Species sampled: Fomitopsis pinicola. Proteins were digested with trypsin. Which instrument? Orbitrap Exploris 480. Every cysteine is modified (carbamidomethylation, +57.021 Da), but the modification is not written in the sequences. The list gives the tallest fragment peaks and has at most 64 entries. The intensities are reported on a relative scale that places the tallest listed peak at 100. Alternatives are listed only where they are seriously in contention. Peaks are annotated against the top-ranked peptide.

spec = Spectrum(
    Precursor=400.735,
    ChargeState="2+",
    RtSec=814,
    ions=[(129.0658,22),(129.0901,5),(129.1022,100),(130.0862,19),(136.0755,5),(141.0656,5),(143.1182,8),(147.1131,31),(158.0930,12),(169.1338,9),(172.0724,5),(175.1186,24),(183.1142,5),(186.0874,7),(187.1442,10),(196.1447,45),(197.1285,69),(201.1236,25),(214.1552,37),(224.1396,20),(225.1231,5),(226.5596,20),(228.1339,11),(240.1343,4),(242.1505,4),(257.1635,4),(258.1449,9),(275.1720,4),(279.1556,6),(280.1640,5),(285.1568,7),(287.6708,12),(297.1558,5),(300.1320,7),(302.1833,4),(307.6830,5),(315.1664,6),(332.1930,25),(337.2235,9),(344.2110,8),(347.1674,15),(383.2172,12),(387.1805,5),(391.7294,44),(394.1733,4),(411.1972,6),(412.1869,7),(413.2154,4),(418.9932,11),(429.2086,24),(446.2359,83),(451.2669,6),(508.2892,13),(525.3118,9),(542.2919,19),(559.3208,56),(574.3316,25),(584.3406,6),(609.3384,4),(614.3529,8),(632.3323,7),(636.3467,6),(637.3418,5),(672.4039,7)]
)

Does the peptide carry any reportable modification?
No modifications to list.

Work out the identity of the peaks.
{"129.10": "y1-H2O+", "130.09": "y1-NH3+", "147.11": "y1+", "158.09": "int GQ-CO", "172.07": "int NG", "186.09": "int GQ", "214.16": "a2+", "224.14": "b2-H2O+", "225.12": "b2-NH3+", "228.13": "int LN", "242.15": "b2+", "257.16": "y2-H2O+", "258.14": "y2-NH3+", "275.17": "y2+", "280.16": "y5++", "285.16": "int LNG", "300.13": "int NGQ", "315.17": "y3-NH3+", "332.19": "y3+", "337.22": "b3-H2O+", "391.73": "precursor-H2O++", "413.22": "int LNGQ", "429.21": "y4-NH3+", "446.24": "y4+", "451.27": "b4-H2O+", "508.29": "b5-H2O+", "542.29": "y5-NH3+", "559.32": "y5+", "636.35": "b6-H2O+", "672.40": "y6+"}

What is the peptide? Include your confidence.
QILNGQK
Estimated confidence: firm

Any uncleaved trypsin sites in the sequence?
The peptide contains none.

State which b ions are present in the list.
b2.

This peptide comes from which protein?
60S ribosomal protein L13a (FOMPIDRAFT_1022092, S8G0M7, Fomitopsis schrenkii), residues 28 to 34.